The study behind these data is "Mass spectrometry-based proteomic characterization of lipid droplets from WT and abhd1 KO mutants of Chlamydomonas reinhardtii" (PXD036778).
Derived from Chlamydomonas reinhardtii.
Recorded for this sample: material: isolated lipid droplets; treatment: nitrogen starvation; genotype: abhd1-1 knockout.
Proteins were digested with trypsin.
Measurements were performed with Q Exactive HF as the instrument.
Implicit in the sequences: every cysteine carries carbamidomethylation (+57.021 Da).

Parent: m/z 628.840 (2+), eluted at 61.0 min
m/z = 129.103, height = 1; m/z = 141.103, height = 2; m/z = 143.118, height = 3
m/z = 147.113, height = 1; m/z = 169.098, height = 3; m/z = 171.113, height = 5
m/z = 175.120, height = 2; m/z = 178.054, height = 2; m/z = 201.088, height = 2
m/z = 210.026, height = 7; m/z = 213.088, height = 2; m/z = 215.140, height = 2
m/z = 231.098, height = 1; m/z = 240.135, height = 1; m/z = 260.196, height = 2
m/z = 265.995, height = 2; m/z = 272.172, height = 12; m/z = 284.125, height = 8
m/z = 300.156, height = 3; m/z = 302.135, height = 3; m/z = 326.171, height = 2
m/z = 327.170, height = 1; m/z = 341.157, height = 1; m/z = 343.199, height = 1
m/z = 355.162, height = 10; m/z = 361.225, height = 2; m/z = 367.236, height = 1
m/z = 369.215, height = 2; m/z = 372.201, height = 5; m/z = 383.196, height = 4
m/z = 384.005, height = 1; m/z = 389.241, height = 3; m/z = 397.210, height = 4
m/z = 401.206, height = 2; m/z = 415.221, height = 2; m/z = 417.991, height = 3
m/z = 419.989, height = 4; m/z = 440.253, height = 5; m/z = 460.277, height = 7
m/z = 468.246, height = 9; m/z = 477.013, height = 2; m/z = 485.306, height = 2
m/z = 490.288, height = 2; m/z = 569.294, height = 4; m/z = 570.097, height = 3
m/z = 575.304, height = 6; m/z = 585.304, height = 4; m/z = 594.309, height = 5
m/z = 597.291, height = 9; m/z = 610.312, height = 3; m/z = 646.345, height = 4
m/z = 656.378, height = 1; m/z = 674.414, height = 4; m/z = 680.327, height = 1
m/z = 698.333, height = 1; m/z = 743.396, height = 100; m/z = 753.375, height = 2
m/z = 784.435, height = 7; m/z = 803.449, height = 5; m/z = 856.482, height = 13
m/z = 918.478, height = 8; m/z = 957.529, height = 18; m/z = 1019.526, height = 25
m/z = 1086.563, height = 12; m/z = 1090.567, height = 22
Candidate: VAETLPADALEK [confident]
Mods: none | Chemical formula: C55H93N13O20 | Monoisotopic mass: 1255.6660 Da | Intensity explained: 60% | Bond coverage: 9 of 11 | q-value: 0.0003 | Protein match: NAD(P)H dehydrogenase (quinone) (CHLRE_10g456000v5, A8I0H0) | Organism: Chlamydomonas reinhardtii | Precursor neutral mass: 1255.665 Da | Stretches of unproven order: V1-A2, L10-E11
Ion assignments:
129.103,y1-H2O
143.118,a2
147.113,y1
171.113,b2
201.088,AE internal
213.088,ET-H2O internal
215.140,TL internal
231.098,ET internal
284.125,PAD internal
300.156,b3
302.135,AET internal
355.162,PADA internal
372.201,y7 2+
383.196,b4-H2O
389.241,y3
397.210,LPAD internal
401.206,b4
415.221,AETL internal
460.277,y4
468.246,PADAL internal
575.304,y5
597.291,PADALE internal
646.345,y6
743.396,y7
856.482,y8
957.529,y9
1086.563,y10
Another precursor seems to contribute: APATDEALTELK, 2+, precursor 629.83. Ions: b2 169.098, b3 240.135, y2 260.196, y4 490.288, y6 674.414, y7 803.449, y8 918.478, y9 1019.526, y10 1090.567